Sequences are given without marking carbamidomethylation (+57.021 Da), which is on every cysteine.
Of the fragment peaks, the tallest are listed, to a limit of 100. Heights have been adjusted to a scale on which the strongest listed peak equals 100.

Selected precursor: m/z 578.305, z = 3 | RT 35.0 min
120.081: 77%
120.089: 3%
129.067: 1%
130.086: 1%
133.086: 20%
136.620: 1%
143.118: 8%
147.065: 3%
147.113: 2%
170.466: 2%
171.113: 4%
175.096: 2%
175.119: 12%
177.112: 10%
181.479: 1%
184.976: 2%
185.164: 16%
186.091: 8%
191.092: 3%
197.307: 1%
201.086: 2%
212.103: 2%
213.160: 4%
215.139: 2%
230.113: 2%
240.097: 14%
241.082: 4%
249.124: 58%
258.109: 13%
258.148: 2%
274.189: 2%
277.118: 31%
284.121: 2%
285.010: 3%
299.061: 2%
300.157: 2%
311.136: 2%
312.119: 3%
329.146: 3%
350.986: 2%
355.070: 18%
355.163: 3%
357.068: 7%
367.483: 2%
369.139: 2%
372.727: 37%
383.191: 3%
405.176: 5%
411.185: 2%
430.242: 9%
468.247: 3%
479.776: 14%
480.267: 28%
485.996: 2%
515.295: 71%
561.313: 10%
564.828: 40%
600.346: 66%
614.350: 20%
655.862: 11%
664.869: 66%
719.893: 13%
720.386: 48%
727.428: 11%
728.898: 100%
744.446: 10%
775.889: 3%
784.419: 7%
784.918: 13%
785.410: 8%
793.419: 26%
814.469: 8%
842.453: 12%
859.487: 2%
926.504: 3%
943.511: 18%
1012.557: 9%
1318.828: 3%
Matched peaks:
175.119 → y1 +R
274.189 → y2 +V
744.446 → y6
372.727 → y6++
430.242 → y7++ +D
479.776 → y8++ +V
515.295 → y9++ +A
564.828 → y10++ +V
600.346 → y11++ +A
664.869 → y12++ +E
728.898 → y13++ +Q
793.419 → y14++ +E
277.118 → b2 +FE
405.176 → b3 +Q
727.428 → y6-NH3
842.453 → y7-NH3
1012.557 → y9-NH3
655.862 → y12-H2O++
719.893 → y13-H2O++
720.386 → y13-NH3++
784.419 → y14-H2O++
249.124 → a2
143.118 → int. AV-CO
171.113 → int. AV
201.086 → int. EA
230.113 → int. EQ-CO
240.097 → int. EQ-H2O
258.109 → int. EQ
300.157 → int. EAV
311.136 → int. QEA-H2O
329.146 → int. QEA
120.081 → immonium F
784.918 → y14-H2O++ M+1
Top candidate: FEQEAVAVDSNLRVR 99%
PTMs: none; Chemical formula: C74H121N23O25; From protein: Coiled-coil domain-containing protein 89 (CCDC89, Q8N998); Taxon: Homo sapiens

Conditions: The sample was prepared from Homo sapiens. Enzyme: trypsin. For these spectra the fragmentation method was HCD.